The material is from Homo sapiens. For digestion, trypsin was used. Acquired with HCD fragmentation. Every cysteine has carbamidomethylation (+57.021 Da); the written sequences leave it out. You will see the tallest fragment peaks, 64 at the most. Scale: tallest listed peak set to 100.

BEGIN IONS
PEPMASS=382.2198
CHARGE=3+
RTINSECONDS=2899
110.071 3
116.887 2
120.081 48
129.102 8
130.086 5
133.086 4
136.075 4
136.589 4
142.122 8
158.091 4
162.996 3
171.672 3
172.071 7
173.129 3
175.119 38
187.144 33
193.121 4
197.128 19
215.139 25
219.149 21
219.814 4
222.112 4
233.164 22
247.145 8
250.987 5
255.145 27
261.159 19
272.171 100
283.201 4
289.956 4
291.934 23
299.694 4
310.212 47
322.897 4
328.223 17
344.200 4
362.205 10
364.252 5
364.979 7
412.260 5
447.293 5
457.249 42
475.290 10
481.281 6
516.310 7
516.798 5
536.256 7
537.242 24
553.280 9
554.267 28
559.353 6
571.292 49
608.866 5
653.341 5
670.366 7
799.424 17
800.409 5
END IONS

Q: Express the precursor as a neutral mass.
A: Subtract 1.00728 from the m/z and multiply the result by 3: 1143.638 Da.

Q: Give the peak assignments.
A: 272.171 y2+ | 571.292 y5+ | 120.081 immonium F | 310.212 b3-H2O+ | 457.249 y4+ | 175.119 y1+ | 187.144 a2+ | 554.267 y5-NH3+ | 255.145 y2-NH3+ | 215.139 b2+ | 233.164 int(LF-CO) | 219.149 int(FV-CO) | 261.159 int(LF) | 197.128 b2-H2O+ | 328.223 b3+ | 362.205 int(TLF) | 475.290 b4+ | 247.145 int(FV) | 172.071 int(NG) | 670.366 y6+ | 653.341 y6-NH3+ | 447.293 a4+ | 800.409 y7-NH3+ | 136.589 y2++ | 158.091 y1-NH3+

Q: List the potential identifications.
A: LTLFVNGQPR
How sure: 0.99
Next best: none found

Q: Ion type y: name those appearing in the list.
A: y1, y2, y4, y5 and y6.

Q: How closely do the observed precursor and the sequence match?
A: Error -2.2 ppm vs. calculated m/z 382.2206.